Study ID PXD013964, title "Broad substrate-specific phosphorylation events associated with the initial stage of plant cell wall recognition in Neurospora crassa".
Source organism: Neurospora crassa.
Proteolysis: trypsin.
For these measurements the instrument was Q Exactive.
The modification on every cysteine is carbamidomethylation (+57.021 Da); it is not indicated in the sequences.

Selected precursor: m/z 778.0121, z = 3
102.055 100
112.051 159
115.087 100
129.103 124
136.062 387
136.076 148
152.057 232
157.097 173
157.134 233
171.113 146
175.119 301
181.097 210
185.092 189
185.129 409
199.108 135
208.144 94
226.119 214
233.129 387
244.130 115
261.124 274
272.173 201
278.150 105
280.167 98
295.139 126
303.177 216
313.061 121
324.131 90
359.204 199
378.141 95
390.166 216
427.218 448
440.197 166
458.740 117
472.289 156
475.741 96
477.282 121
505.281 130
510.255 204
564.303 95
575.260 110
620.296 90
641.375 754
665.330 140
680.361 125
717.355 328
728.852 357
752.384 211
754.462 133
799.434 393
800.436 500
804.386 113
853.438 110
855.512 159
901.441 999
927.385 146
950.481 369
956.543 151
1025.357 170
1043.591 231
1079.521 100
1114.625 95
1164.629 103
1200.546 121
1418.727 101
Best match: MT[Phospho]PQPGAS[Phospho]PIIEPTSTSQTTK (highly likely)
Elemental formula: C92H156N24O40P2S
Monoisotopic mass: 2331.0107 Da
Error: +1.6 ppm
Bond coverage: 6 of 20
Source protein: Transcription factor Iwr1 domain-containing protein (NCU06248, Q7SBQ9)
Residues: 86-106
Taxon: Neurospora crassa
Precursor neutral mass: 2331.014 Da
Order not fixed by the main ion series: M1-T2, P3-I11, S15-T16, S17-K21
Ion assignments: {"427.218": "y8++", "950.481": "y9", "752.384": "y7", "440.197": "b4-H3PO4", "129.103": "y1-H2O", "313.061": "b2", "853.438": "y8", "1079.521": "y10", "102.055": "imm(E)", "475.741": "y9++", "564.303": "y5"}